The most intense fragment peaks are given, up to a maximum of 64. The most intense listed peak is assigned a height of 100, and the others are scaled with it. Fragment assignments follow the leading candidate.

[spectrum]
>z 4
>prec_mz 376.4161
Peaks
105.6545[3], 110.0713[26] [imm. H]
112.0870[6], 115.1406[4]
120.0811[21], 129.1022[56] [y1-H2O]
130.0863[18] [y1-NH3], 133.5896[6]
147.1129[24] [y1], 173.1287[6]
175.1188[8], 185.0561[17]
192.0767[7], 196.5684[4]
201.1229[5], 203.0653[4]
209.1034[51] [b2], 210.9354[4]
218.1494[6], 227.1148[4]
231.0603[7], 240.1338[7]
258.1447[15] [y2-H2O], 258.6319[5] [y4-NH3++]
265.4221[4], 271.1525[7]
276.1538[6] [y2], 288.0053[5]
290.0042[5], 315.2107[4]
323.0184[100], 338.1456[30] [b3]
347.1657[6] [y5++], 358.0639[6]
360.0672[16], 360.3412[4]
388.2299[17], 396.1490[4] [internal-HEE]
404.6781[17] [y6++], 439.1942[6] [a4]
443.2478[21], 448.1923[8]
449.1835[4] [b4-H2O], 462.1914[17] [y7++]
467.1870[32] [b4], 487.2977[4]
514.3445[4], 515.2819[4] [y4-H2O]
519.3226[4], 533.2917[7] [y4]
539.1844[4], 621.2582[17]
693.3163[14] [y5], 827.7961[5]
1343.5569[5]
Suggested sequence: AHEEIDDC[+57.0215]EKEK
Estimated confidence: almost certain, 99%
Close rivals: none found
Modifications: carbamidomethylation on C8
Molecular formula: C60H95N17O26S
Error: -0.1 ppm
Protein: ERO1-like protein alpha (ero1a, B1H1F9)
Protein positions: 131-142
Taxon: Xenopus tropicalis
Precursor neutral mass: 1501.635 Da
Order not shown by the fragments: A1-H2, E9-K10

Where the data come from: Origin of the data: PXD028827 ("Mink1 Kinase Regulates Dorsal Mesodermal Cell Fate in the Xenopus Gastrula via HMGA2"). Sample origin: Xenopus tropicalis. Recorded for this sample: material: whole embryo lysate, soluble fraction; genotype: mink1 crispant; treatment: Cas9 with mink1 sgRNA injection; time: stage 12. The instrument was LTQ Orbitrap Elite.